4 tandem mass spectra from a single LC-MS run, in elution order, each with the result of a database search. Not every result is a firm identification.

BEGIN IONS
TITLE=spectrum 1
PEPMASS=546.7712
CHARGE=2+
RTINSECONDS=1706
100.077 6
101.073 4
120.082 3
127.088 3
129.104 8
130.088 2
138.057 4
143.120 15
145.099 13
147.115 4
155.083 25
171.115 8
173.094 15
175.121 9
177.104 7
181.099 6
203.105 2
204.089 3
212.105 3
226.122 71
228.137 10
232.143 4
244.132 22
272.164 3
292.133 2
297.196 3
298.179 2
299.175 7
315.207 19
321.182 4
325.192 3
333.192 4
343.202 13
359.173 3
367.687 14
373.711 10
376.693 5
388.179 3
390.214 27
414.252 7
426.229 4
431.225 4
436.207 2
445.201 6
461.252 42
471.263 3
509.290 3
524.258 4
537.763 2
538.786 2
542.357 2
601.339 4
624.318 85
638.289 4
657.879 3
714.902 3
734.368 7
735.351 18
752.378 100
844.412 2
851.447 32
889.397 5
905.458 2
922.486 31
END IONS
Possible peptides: unassigned
Measured neutral mass: 1091.528 Da

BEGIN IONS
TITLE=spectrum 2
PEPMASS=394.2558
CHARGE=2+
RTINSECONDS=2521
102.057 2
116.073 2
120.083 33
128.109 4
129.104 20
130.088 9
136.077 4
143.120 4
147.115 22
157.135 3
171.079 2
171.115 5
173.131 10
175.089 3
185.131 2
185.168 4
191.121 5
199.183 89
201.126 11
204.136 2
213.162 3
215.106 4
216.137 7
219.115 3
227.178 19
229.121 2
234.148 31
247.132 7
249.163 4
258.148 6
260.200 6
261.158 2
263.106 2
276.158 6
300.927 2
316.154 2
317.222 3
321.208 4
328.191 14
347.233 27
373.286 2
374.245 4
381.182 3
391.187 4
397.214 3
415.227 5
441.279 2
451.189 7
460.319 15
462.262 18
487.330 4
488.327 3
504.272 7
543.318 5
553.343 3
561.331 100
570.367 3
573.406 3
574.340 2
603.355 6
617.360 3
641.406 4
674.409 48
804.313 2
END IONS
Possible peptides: {"IIVDLSK": 0.95}
Modified residues: none
Monoisotopic mass: 786.4851 Da
Share of listed intensity explained: 62%
Measured neutral mass: 786.497 Da
Peak identities:
y1-H2O 129.10
y1-NH3 130.09
y1 147.12
int. LS-CO 173.13
int. IV-CO 185.17
a2 199.18
int. LS 201.13
int. IV 213.16
int. VD 215.11
y2-H2O 216.14
b2 227.18
int. DL 229.12
y2 234.15
int. DLS 316.15
int. IVD 328.19
y3 347.23
int. VDLS 415.23
b4 441.28
y4 462.26
y5-H2O 543.32
y5 561.33

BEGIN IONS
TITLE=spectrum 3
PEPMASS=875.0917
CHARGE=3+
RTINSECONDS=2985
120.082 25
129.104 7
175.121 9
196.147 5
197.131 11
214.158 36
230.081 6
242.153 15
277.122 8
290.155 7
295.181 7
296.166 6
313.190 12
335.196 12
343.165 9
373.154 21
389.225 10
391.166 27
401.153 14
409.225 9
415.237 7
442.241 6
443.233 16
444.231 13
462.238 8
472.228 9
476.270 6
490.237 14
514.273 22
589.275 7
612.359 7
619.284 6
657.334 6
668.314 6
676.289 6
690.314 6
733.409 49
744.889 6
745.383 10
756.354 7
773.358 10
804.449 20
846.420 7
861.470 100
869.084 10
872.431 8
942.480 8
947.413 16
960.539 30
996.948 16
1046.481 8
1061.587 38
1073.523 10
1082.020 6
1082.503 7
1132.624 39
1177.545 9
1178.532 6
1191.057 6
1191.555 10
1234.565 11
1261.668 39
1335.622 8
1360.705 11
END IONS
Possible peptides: unidentified
Measured neutral mass: 2622.253 Da

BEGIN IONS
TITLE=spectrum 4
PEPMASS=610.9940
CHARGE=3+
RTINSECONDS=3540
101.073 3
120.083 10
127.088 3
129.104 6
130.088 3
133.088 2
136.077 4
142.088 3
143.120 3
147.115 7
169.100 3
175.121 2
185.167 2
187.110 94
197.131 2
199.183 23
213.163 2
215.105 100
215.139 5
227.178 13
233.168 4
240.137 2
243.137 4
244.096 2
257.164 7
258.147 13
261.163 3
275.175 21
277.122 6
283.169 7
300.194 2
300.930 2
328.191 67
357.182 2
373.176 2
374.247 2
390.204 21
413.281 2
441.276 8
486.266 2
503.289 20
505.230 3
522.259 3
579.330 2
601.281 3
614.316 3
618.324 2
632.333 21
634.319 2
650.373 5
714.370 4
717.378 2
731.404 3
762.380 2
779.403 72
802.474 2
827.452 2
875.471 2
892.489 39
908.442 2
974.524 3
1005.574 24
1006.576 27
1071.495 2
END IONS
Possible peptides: {"IEQTSGIQFLIDMAHK": 0.90}
Modified residues: none
Monoisotopic mass: 1829.9346 Da
Share of listed intensity explained: 7%
Measured neutral mass: 1829.960 Da
Peak identities:
imm Q 101.07
imm F 120.08
y1-H2O 129.10
y1-NH3 130.09
y1 147.12
a2 215.14
b2 243.14
y5 601.28
y6 714.37
y7 827.45
y8 974.52
Apparently also in the isolation window: DVLLFELDQK, 2+, precursor 610.34. Ions: b2 215.11, y2 275.18, b3 328.19, y3 390.20, b4 441.28, y4 503.29, y5 632.33, y6 779.40, y7 892.49, y8 1005.57

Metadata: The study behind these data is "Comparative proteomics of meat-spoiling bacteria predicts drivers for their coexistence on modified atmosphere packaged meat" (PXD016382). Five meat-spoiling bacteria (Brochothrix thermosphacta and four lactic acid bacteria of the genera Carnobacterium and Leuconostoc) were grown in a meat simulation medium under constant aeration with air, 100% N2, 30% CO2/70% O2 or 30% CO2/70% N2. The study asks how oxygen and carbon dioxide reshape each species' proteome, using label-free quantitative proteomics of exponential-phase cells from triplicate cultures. Recorded for this sample: material: bacterial cells; medium: meat simulation medium; time: exponential growth phase. Protein cleavage by trypsin. The peptide ions were fragmented by HCD; the mass spectrometer was Q Exactive HF-X.